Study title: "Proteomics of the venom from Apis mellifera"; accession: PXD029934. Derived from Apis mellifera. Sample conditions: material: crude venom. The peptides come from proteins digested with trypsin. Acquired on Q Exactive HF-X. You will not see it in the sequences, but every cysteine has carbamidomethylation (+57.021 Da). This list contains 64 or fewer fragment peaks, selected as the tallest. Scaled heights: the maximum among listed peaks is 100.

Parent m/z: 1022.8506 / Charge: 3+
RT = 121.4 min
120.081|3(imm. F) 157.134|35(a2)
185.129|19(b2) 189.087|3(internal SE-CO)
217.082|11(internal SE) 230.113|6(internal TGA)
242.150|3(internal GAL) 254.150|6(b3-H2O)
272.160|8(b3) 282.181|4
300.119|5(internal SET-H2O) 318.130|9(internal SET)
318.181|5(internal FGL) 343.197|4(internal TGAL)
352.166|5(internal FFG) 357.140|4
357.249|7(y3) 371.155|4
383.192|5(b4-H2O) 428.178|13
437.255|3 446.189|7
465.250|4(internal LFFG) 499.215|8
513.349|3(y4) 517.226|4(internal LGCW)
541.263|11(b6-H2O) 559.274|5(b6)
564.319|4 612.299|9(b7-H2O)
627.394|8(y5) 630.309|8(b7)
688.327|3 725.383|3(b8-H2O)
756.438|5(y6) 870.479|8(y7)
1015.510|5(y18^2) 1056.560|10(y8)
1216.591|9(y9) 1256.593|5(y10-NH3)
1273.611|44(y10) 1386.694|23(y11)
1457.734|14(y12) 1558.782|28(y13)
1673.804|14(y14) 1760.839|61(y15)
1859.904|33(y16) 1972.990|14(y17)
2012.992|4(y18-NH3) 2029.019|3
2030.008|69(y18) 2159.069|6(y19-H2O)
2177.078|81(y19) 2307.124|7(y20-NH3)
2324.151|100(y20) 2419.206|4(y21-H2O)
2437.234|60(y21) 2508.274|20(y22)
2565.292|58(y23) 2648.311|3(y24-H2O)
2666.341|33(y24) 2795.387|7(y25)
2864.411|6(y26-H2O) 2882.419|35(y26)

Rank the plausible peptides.
1. AISETGALFFGLVSDTALGCWNENRPLK 99%

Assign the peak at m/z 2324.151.
m/z 2324.151 is labelled y20, which refers to the last 20 residues (FFGLVSDTALGCWNENRPLK), charge 1+.